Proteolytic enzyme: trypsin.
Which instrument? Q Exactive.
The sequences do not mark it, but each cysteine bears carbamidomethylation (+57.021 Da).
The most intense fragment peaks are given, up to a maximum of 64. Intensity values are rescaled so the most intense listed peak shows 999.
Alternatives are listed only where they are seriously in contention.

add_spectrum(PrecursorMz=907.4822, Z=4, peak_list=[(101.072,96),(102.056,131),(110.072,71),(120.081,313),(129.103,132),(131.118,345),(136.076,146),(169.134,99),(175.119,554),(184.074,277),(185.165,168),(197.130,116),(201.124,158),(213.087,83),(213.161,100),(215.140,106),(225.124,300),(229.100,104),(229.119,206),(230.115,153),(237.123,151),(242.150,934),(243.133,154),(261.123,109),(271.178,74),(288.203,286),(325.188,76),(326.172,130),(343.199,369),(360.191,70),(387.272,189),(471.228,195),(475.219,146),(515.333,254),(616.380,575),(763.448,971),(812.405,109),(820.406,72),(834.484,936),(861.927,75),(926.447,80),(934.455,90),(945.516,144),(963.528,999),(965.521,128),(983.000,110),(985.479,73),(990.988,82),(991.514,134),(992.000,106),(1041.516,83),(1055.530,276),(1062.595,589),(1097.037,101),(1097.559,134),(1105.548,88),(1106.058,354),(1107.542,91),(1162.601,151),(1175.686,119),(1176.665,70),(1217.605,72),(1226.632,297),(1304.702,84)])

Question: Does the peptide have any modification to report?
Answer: No, there is none to report.

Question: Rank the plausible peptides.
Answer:
#1 LQTPYVDVVFAHRPDAATPMLEIVEAFTQVIR, 99%

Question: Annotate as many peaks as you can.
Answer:
m/z 963.528: y8
m/z 763.448: y6
m/z 834.484: y7
m/z 242.150: b2
m/z 1062.595: y9
m/z 616.380: y5
m/z 175.119: y1
m/z 343.199: b3
m/z 120.081: F immonium
m/z 225.124: b2-NH3
m/z 1226.632: b22++
m/z 288.203: y2
m/z 515.333: y4
m/z 229.119: int. VE
m/z 471.228: int. PMLE
m/z 387.272: y3
m/z 185.165: int. IV-CO
m/z 201.124: int. VE-CO
m/z 243.133: int. LE
m/z 230.115: int. QT
m/z 1162.601: b10
m/z 136.076: Y immonium
m/z 475.219: int. PYVD
m/z 945.516: y8-H2O
m/z 991.514: b18++
m/z 102.056: E immonium
m/z 326.172: b3-NH3
m/z 1175.686: y10
m/z 983.000: b18-NH3++
m/z 261.123: int. PY
m/z 215.140: int. LE-CO
m/z 229.100: int. PM
m/z 1097.037: b20-NH3++
m/z 213.161: int. IV
m/z 101.072: Q immonium
m/z 1105.548: b20++
m/z 213.087: int. PD
m/z 325.188: b3-H2O
m/z 271.178: y2-NH3
m/z 1217.605: b22-H2O++
m/z 110.072: H immonium
m/z 360.191: int. PYV

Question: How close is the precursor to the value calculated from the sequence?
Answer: Computed m/z 907.4814, giving +0.8 ppm error.

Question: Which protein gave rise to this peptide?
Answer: Voltage-gated potassium channel beta-2 subunit (NCU02887, Q7SHL7), residues 174 to 205.